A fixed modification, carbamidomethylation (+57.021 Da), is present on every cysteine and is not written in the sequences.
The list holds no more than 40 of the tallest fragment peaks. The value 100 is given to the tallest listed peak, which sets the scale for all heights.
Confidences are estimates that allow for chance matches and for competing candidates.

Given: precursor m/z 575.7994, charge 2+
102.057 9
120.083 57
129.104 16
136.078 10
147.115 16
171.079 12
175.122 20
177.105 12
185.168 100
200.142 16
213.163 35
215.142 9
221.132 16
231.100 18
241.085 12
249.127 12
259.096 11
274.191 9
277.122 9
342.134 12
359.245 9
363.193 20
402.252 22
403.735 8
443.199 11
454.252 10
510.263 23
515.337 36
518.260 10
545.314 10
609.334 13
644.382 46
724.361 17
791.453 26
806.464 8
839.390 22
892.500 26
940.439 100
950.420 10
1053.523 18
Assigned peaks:
  102.06 a1
  120.08 imm. F
  175.12 y1
  231.10 a2
  241.09 b2-H2O
  259.10 b2
  274.19 y2
  342.13 b3-H2O
  402.25 y3
  515.34 y4
  644.38 y5
  791.45 y6
  892.50 y7
What it could be:
* EETFEIQVR	99%
Elemental formula: C50H79N13O18 | Calculated mass: 1149.5666 Da | Source protein: Aminomethyltransferase (gcvT, A0A2X0S375) | Location: 337-345 | Taxon: Brochothrix thermosphacta | Measured neutral mass: 1149.584 Da | Residues whose order the peaks leave open: none

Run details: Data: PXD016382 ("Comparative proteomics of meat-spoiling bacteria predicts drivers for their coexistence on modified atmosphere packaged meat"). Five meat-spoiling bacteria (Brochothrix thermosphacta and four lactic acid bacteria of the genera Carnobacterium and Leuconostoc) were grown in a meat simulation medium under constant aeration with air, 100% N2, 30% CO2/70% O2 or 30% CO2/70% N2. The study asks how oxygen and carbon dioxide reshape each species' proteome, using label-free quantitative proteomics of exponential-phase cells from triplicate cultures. Peptides were generated by digestion with trypsin. The measurements used Q Exactive HF-X as the mass spectrometer and HCD for fragmentation.